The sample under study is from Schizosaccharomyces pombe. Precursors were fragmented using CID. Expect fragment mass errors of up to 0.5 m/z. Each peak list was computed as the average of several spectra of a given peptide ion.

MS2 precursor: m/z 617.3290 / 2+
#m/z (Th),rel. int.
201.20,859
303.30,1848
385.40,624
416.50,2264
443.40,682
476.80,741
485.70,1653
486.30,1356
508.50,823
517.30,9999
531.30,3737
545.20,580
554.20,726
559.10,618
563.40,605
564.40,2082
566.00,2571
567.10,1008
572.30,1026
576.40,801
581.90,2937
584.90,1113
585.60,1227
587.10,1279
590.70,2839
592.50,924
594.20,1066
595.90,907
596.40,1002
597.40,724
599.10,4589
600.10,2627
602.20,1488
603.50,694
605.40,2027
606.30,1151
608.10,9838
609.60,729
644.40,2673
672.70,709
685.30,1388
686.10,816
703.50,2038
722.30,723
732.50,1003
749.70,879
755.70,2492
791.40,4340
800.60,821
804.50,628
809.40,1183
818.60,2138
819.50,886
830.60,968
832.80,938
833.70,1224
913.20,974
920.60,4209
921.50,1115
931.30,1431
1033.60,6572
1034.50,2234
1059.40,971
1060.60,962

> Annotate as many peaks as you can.
- 303.30: y2 +QR
- 416.50: y3 +L
- 531.30: y4 +D
- 644.40: y5 +L
- 791.40: y6 +M(+15.99)
- 920.60: y7 +E
- 1033.60: y8 +L
- 517.30: y8(2+)
- 201.20: b2 +TV
- 443.40: b4 +LE
- 703.50: b6 +M(+15.99)L
- 818.60: b7 +D
- 572.30: b5-18
- 800.60: b7-18
- 608.10: precursor-18(2+)
- 819.50: b7 isotope
- 921.50: y7 isotope
- 1034.50: y8 isotope

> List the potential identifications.
TVLEM(+15.99)LDLQR
Posterior probability: 0.99
Runners-up: -

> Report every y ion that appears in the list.
y2, y3, y4, y5, y6, y7 and y8.